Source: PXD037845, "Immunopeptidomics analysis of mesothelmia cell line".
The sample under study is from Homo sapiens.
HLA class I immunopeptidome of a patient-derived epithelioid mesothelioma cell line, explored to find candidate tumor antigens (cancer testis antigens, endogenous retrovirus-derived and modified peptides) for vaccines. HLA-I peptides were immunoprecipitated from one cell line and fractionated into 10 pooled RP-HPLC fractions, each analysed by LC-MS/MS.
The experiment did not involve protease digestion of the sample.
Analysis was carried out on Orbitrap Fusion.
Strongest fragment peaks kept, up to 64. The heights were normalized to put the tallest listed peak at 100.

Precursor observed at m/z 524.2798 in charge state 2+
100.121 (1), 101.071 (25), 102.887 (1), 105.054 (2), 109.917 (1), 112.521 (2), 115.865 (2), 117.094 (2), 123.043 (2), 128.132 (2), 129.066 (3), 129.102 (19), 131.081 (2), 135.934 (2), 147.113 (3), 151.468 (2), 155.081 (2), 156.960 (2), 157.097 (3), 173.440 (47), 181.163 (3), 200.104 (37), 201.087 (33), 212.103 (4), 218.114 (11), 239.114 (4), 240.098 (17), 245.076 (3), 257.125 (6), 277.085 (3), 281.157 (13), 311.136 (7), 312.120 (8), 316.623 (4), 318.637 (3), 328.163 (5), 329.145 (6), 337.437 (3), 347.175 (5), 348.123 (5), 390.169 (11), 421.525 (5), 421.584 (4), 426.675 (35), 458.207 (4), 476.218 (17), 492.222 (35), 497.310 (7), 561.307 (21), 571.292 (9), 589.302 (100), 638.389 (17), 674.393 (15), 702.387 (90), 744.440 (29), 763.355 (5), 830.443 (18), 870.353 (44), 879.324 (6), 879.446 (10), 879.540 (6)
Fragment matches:
  589.302 b5
  702.387 b6
  200.104 y2-H2O
  201.087 y2-NH3
  101.071 Q immonium
  561.307 a5
  830.443 b7
  638.389 b6-CH4SO
  476.218 b4
  674.393 a6
  390.169 internal M[Oxidation]EI
  218.114 y2
  571.292 b5-H2O
  329.145 y3-NH3
  348.123 internal AM[Oxidation]E
  328.163 y3-H2O
  347.175 b3
  458.207 b4-H2O
Potential peptides:
1) KAM[Oxidation]EIIQQA - 0.99
PTMs: oxidation on M3
Calculated mass: 1046.5430 Da
Share of listed intensity explained: 54%
Backbone bonds with an ion: 5 of 8
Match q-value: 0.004
Neutral mass: 1046.545 Da
Residues whose order the peaks leave open: K1-M3, Q8-A9